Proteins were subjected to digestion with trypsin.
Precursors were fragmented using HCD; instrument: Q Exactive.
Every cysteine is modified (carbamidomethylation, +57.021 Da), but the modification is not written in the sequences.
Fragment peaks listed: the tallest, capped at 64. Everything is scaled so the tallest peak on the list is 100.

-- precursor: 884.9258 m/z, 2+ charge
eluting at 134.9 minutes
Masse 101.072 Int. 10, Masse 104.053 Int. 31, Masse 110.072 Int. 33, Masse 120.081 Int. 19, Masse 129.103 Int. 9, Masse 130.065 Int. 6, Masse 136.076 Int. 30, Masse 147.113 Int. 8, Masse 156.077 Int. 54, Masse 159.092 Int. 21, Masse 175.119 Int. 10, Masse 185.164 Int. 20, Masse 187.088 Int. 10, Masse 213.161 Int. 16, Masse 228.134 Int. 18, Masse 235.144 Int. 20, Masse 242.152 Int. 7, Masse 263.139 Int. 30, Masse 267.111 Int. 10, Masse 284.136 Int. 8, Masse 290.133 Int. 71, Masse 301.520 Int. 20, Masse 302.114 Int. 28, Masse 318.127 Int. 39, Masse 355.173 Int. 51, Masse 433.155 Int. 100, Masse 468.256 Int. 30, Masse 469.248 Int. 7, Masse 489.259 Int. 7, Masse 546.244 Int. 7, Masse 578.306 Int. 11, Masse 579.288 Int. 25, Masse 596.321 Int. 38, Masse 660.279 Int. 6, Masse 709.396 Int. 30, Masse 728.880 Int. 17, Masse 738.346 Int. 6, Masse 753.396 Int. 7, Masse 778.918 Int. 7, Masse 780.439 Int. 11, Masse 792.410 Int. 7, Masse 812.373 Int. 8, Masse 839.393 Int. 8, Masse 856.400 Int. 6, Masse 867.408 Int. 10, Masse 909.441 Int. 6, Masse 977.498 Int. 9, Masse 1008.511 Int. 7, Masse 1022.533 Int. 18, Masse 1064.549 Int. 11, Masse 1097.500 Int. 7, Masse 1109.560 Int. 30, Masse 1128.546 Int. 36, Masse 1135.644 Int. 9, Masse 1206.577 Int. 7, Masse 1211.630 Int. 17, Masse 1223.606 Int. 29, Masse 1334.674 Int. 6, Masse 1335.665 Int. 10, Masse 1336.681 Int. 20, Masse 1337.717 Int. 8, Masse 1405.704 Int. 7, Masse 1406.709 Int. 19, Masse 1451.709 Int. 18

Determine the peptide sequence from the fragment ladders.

The precursor ion (m/z 884.9258, charge 2+) has a neutral mass of 1767.837 Da.

y ions, from the C-terminus, starting at water plus a proton (19.018):
y1 156.077: +137.059 = H
y2 284.136: +128.059 = Q
y3 355.173: +71.037 = A
y4 468.256: +113.083 = L/I
y5 596.321: +128.065 = Q
y6 709.396: +113.075 = L/I
y7 780.439: +71.043 = A
y9 1022.533: +242.094 = a mass that would fit N + Q
y10 1109.560: +87.027 = S
y11 1223.606: +114.046 = N
y12 1336.681: +113.075 = L/I
y13 1451.709: +115.028 = D
Last y ion to whole peptide (MH+): 317.14 = a mass that would fit M + W

b series, reading in from the N-terminus, initial value a proton (1.007):
b2 318.127: +317.120 = a mass that would fit M + W
b3 433.155: +115.028 = D
b4 546.244: +113.089 = L/I
b5 660.279: +114.035 = N

Reading, N- to C-terminus: (317.120 Da)DLNS(242.094 Da)ALQLAQH (unresolved stretches are given as masses). Leu and Ile weigh the same, so both are written L.

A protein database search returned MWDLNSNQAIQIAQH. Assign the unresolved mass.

- MW: calculated 317.120, observed 317.120
- NQ: calculated 242.102, observed 242.094
Whole peptide: calculated 1767.836 Da, measured 1767.837.

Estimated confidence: 99%
Peak annotations:
- imm. Q, 101.072
- imm. M, 104.053
- imm. H, 110.072
- y1, 156.077
- imm. W, 159.092
- int(LN), 228.134
- y2-NH3, 267.111
- y2, 284.136
- a2, 290.133
- int(WD), 302.114
- b2, 318.127
- y3, 355.173
- b3, 433.155
- y4, 468.256
- b4, 546.244
- y5-NH3, 579.288
- y5, 596.321
- b5, 660.279
- y6, 709.396
- y7, 780.439
- y9, 1022.533
- y10, 1109.560
- y11-NH3, 1206.577
- y11, 1223.606
- y12, 1336.681
- y13, 1451.709